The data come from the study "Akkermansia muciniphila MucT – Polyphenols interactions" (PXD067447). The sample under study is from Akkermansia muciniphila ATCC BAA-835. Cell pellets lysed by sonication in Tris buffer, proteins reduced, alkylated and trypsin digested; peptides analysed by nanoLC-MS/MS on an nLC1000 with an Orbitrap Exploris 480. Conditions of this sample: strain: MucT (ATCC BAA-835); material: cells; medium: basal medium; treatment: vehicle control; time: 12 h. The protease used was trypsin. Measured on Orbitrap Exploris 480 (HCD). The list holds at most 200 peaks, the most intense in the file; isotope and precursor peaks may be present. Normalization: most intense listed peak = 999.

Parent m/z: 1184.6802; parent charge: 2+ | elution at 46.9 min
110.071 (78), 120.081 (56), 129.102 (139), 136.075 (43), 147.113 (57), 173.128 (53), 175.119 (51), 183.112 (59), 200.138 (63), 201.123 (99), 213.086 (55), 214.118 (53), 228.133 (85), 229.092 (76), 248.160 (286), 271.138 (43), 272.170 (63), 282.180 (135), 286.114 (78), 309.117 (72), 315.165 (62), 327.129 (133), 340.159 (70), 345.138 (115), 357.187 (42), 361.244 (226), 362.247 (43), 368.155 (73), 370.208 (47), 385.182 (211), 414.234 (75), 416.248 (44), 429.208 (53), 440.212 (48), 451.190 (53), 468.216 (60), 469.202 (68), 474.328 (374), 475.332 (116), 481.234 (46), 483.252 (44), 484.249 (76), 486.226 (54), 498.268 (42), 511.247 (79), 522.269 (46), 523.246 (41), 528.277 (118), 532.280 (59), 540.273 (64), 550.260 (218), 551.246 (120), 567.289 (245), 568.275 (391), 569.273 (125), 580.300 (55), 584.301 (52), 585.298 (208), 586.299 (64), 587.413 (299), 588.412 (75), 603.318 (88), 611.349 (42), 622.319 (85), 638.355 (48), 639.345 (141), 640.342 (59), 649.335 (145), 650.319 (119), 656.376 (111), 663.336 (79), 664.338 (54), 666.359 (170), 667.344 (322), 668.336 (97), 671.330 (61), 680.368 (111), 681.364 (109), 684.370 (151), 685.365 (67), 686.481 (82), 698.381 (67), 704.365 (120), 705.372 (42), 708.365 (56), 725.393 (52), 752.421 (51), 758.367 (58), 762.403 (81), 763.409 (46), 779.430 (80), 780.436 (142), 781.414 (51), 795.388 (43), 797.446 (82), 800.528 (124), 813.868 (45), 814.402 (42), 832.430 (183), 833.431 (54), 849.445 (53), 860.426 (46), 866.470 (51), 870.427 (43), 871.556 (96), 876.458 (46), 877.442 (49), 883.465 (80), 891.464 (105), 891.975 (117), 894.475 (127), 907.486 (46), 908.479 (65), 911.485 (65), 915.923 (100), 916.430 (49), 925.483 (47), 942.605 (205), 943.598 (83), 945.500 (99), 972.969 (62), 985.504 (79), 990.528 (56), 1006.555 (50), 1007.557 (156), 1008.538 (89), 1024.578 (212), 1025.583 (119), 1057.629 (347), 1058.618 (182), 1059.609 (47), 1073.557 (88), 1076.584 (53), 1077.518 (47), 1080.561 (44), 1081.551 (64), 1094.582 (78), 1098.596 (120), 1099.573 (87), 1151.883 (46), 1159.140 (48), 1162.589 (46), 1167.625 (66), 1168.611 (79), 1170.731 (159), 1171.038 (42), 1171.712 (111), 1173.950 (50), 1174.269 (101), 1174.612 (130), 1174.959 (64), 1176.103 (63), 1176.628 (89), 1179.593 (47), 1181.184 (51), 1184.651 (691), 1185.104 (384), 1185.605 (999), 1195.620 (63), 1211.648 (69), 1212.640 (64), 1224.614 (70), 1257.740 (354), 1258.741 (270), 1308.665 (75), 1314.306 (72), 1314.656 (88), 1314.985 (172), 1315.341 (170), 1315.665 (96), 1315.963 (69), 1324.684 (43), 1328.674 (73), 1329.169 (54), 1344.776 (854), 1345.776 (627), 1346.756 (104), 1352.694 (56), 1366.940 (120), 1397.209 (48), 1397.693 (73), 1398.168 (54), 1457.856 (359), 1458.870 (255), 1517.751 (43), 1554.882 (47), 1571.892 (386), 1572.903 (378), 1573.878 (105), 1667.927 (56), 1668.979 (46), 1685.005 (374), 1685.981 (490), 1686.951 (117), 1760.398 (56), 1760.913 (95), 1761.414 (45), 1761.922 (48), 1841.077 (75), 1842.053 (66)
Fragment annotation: 129.102 y(1)-H2O; 147.113 y(1); 173.128 a(2); 183.112 b(2)-H2O; 200.138 LN-CO internal; 201.123 b(2); 214.118 VN internal; 228.133 LN internal; 229.092 NN internal; 248.160 y(2); 271.138 NGV internal; 282.180 b(3)-H2O; 286.114 NNG internal; 315.165 TVN internal; 361.244 y(3); 362.247 y(3) iso1; 385.182 VNNG internal; 414.234 b(4); 429.208 TVNN internal; 474.328 y(4); 475.332 y(4) iso1; 511.247 b(5)-NH3; 528.277 b(5); 567.289 b(6)-H2O; 568.275 b(6)-NH3; 569.273 b(6)-NH3 iso1; 585.298 b(6); 586.299 b(6) iso1; 587.413 y(5); 588.412 y(5) iso1; 656.376 a(7); 666.359 b(7)-H2O; 667.344 b(7)-NH3; 684.370 b(7); 686.481 y(6); 779.430 b(8)-H2O; 780.436 b(8)-NH3; 797.446 b(8); 800.528 y(7); 871.556 y(8); 894.475 b(9)-NH3; 911.485 b(9); 942.605 y(9); 1006.555 b(10)-H2O; 1007.557 b(10)-NH3; 1024.578 b(10); 1025.583 b(10) iso1; 1057.629 y(10); 1094.582 b(11)-NH3; 1257.740 y(12); 1258.741 y(12) iso1; 1344.776 y(13); 1345.776 y(13) iso1; 1457.856 y(14); 1458.870 y(14) iso1; 1554.882 y(15)-NH3; 1571.892 y(15); 1572.903 y(15) iso1; 1685.005 y(16); 1841.077 y(18)
Proposed peptide: VTVNNGVLNLSSLDAANVILITK
Probability: 99%
Formula: C104H182N28O34; Calculated monoisotopic mass: 2367.3373 Da; Precursor mass error: +3.6 ppm; Intensity explained: 46%; Species: Akkermansia muciniphila